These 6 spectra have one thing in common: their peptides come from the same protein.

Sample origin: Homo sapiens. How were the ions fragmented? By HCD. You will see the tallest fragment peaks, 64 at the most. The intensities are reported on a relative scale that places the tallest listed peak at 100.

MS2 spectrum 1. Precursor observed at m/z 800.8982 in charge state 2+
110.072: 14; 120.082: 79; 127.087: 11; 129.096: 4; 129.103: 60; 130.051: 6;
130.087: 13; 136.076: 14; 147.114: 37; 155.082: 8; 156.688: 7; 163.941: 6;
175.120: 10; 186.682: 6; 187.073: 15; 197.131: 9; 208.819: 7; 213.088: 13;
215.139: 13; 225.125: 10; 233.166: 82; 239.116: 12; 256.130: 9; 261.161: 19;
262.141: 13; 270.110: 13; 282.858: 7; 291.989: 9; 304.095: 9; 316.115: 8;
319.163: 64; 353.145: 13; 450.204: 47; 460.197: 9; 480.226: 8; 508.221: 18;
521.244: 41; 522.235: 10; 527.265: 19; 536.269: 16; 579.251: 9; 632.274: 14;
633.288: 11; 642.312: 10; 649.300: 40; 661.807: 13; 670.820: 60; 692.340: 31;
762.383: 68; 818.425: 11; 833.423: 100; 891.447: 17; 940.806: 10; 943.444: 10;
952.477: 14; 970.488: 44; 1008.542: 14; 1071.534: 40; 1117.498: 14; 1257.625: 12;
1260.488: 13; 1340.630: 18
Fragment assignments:
y1 +K	147.114
y2 +D	262.141
y3 +G	319.163
y4 +M	450.204
y5 +A	521.244
y6 +Q	649.300
y7 +I	762.383
y8 +A	833.423
y9 +H	970.488
y10 +T	1071.534
y10^2	536.269
y12^2 +PD	642.312
y13 +G	1340.630
y13^2	670.820
b2 +FI	261.161
y1-H2O	129.103
y1-NH3	130.087
y6-NH3	632.274
y10-H2O^2	527.265
a2	233.166
internal GP-CO	127.087
internal GP	155.082
internal PD	213.088
internal TH	239.116
internal GPD	270.110
internal PDTHA	522.235
immonium H	110.072
immonium F	120.082
Interpretation: FIGPDTHAIQAMGDK
Posterior probability: 0.99

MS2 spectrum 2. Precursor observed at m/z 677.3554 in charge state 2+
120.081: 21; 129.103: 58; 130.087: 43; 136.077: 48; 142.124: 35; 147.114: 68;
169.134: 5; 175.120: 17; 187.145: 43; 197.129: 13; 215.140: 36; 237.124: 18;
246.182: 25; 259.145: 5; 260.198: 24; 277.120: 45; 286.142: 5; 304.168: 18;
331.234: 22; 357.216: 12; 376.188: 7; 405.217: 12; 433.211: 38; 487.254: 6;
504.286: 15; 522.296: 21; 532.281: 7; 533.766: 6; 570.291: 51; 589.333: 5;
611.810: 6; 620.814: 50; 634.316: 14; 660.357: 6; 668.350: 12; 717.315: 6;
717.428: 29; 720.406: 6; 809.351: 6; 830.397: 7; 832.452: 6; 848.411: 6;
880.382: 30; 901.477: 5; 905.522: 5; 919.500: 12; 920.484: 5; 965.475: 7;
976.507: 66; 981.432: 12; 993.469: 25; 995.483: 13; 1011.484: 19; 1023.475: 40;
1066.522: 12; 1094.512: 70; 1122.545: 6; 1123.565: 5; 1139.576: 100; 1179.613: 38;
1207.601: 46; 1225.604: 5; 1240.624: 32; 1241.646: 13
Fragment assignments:
y1 +K	147.114
y2 +L	260.198
y3 +A	331.234
y6 +RTE	717.428
y7 +D	832.452
y9 +GS	976.507
y10 +Y	1139.576
y10^2	570.291
y11 +T	1240.624
y11^2	620.814
b2 +IT	215.140
b9	1023.475
b10 +A	1094.512
b11 +L	1207.601
y1-H2O	129.103
y1-NH3	130.087
y8-H2O	901.477
y10-NH3	1122.545
y11-H2O^2	611.810
b2-H2O	197.129
a2	187.145
a9	995.483
a10	1066.522
a11	1179.613
parent-H2O^2	668.350
immonium Y	136.077
Interpretation: ITYGSDRTEALK
Posterior probability: 0.99

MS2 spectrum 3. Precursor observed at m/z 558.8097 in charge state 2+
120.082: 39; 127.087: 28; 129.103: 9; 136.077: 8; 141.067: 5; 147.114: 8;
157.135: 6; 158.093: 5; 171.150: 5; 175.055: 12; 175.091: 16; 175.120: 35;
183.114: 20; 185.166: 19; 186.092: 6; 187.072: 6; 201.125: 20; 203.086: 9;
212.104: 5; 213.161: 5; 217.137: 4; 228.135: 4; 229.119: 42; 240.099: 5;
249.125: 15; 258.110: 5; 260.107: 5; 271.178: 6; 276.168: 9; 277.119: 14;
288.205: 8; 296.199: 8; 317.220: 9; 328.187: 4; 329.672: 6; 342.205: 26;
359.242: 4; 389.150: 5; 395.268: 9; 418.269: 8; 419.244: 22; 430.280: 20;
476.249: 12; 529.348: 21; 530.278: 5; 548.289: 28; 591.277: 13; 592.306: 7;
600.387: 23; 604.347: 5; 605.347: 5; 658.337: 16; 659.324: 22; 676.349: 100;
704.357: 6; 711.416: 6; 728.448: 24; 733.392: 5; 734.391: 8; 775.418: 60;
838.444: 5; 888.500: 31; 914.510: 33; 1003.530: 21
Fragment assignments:
y1 +R	175.120
y2 +I	288.205
y3 +M	419.244
y4 +E	548.289
y5 +Q	676.349
y6 +V	775.418
y7 +L	888.500
y8 +D	1003.530
b2 +LD	229.119
b3 +L	342.205
y1-NH3	158.093
y2-NH3	271.178
y4-H2O	530.278
y5-H2O	658.337
y5-NH3	659.324
y5-H2O^2	329.672
a2	201.125
internal LV-CO	185.166
internal LV	213.161
internal VQ	228.135
internal QE-H2O	240.099
internal QE	258.110
internal DLV	328.187
internal QEM	389.150
Interpretation: LDLVQEMIR
Posterior probability: 0.99

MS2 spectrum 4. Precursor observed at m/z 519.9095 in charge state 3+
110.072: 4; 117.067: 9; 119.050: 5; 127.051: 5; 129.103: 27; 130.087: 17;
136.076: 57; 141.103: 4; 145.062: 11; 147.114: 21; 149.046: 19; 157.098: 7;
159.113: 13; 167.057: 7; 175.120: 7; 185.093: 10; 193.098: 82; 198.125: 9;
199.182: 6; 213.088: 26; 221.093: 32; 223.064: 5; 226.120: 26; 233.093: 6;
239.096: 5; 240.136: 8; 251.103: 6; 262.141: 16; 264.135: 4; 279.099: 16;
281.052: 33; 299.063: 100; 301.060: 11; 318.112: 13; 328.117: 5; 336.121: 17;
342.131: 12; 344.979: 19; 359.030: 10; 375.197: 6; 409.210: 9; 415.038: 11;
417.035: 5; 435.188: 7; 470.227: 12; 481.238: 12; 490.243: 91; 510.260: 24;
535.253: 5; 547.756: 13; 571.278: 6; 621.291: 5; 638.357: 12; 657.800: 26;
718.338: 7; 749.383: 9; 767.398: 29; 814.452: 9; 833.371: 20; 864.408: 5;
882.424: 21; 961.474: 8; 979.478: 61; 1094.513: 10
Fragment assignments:
y1 +K	147.114
y2 +D	262.141
y3 +F	409.210
y4 +T	510.260
y5 +K	638.357
y6 +E	767.398
y7 +N[Deamidated]	882.424
y8 +P	979.478
y8^2	490.243
y9 +D	1094.513
y9^2	547.756
y11^2 +GY	657.800
b2 +GS	145.062
y1-H2O	129.103
y1-NH3	130.087
y6-H2O	749.383
y6-H2O^2	375.197
y7-H2O	864.408
y8-H2O	961.474
y8-H2O^2	481.238
b2-H2O	127.051
b3-H2O	226.120
a2	117.067
internal VG	157.098
internal DP-CO	185.093
internal GY-CO	193.098
internal DP	213.088
internal GY	221.093
internal YD-CO	251.103
internal YD	279.099
internal DPN[Deamidated]	328.117
internal GYD	336.121
internal PN[Deamidated]E	342.131
internal VGYD	435.188
internal PN[Deamidated]EK	470.227
internal PN[Deamidated]EKT	571.278
immonium Y	136.076
Interpretation: GSVGYDPN[Deamidated]EKTFDK
Posterior probability: 0.99

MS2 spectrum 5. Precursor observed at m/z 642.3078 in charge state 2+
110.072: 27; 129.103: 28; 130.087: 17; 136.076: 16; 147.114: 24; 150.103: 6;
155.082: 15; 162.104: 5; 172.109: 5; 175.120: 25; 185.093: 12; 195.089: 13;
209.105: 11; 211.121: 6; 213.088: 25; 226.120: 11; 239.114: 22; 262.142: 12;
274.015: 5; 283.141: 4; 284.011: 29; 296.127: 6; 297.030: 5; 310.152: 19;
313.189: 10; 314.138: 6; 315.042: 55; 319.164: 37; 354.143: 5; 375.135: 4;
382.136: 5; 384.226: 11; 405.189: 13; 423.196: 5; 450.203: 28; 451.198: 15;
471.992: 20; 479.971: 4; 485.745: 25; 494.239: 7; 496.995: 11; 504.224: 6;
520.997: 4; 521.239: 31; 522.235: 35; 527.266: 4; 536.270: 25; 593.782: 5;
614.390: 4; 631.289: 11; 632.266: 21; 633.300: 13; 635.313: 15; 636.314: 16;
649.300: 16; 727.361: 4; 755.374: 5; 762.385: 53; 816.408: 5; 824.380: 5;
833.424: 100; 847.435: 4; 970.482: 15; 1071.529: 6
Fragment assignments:
y1 +K	147.114
y2 +D	262.142
y3 +G	319.164
y4 +M	450.203
y5 +A	521.239
y6 +Q	649.300
y7 +I	762.385
y8 +A	833.424
y9 +H	970.482
y9^2	485.745
y10 +T	1071.529
y10^2	536.270
y11^2 +D	593.782
b2 +PD	213.088
b3 +T	314.138
b4 +H	451.198
b5 +A	522.235
b6 +I	635.313
y1-H2O	129.103
y1-NH3	130.087
y6-H2O	631.289
y10-H2O^2	527.266
b3-H2O	296.127
b5-H2O	504.224
b8-H2O	816.408
a2	185.093
a5	494.239
parent-H2O^2	633.300
internal HA	209.105
internal TH-CO	211.121
internal TH	239.114
internal THA	310.152
internal AIQ	313.189
internal DTH	354.143
internal AMGD	375.135
internal AIQA	384.226
immonium H	110.072
Interpretation: PDTHAIQAMGDK
Posterior probability: 0.99

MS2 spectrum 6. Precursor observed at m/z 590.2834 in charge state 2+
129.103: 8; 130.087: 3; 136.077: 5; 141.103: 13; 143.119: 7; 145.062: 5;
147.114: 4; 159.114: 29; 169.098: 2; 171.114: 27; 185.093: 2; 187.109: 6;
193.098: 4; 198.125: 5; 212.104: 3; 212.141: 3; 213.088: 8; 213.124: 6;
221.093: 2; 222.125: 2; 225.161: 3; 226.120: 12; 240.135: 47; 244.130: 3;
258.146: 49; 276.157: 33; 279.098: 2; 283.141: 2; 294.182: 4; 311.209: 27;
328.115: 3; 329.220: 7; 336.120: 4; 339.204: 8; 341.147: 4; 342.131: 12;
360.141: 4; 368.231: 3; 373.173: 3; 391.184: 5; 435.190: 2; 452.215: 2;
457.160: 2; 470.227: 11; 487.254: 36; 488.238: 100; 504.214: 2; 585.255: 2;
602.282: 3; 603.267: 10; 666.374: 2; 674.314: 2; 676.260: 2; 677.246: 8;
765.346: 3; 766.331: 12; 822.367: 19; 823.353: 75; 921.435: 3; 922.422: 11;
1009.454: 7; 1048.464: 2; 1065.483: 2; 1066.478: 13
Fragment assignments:
y1 +K	147.114
y2 +E	276.157
y3 +N[Deamidated]	391.184
y4 +P	488.238
y5 +D	603.267
y6 +Y	766.331
y7 +G	823.353
y8 +V	922.422
y9 +S	1009.454
y10 +G	1066.478
b2 +LG	171.114
b3 +S	258.146
y1-H2O	129.103
y1-NH3	130.087
y3-H2O	373.173
y4-H2O	470.227
y5-H2O	585.255
y10-H2O	1048.464
b3-H2O	240.135
b4-H2O	339.204
b7-H2O	674.314
a2	143.119
internal GS	145.062
internal SV-CO	159.114
internal SV-H2O	169.098
internal DP-CO	185.093
internal SV	187.109
internal GY-CO	193.098
internal DP	213.088
internal GY	221.093
internal GSV-H2O	226.120
internal GSV	244.130
internal YD	279.098
internal DPN[Deamidated]	328.115
internal GYD	336.120
internal PN[Deamidated]E	342.131
internal VGYD	435.190
internal DPN[Deamidated]E	457.160
immonium Y	136.077
Interpretation: LGSVGYDPN[Deamidated]EK
Posterior probability: 0.99

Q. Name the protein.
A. Propionyl-CoA carboxylase alpha chain, mitochondrial (PCCA, P05165).

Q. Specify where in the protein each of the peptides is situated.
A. LGSVGYDPNEK (51-61), GSVGYDPNEKTFDK (52-65), FIGPDTHAIQAMGDK (163-177), PDTHAIQAMGDK (166-177), LDLVQEMIR (367-375), ITYGSDRTEALK (453-464).

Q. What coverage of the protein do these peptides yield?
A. The coverage comes to 51 of 728 residues, or 7%.